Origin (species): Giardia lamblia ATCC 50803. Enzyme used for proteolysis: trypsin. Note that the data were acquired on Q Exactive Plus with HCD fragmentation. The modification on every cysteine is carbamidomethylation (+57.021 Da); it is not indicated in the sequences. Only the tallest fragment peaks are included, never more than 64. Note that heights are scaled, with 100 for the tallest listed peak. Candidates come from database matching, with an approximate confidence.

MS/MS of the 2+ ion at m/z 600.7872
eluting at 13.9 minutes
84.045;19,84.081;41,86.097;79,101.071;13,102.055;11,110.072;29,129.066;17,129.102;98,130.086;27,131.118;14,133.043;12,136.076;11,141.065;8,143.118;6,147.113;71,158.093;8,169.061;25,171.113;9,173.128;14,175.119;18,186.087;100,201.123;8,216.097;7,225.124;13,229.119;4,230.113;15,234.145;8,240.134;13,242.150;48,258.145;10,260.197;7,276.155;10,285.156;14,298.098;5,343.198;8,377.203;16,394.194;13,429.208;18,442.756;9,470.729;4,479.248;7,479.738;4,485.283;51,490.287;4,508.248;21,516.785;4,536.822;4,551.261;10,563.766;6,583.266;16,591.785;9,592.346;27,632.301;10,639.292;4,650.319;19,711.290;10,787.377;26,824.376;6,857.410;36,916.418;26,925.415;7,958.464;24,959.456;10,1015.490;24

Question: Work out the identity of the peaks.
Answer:
Imm-E-H2O 84.045
Imm-K-NH3 84.081
Imm-L/I 86.097
Imm-Q 101.071
Imm-E 102.055
Imm-H 110.072
y1-H2O 129.102
y1-NH3 130.086
Imm-C(cam) 133.043
y1 147.113
a2 158.093
b2-NH3 169.061
b2 186.087
int. VE-CO 201.123
int. VE 229.119
y2-H2O 258.145
y2 276.155
b3 285.156
int. HC 298.098
y3 377.203
y6^2 394.194
y4 490.287
y8^2 508.248
b5 551.261
y9-NH3^2 563.766
parent-H2O^2 591.785
y5-H2O 632.301
y5 650.319
b6 711.290
y6 787.377
b7 824.376
y7 916.418
b8 925.415
y8 1015.490

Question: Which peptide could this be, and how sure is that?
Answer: GQVEHCITEK (prob. 0.99)

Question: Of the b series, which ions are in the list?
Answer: b2, b3, b5, b6, b7 and b8.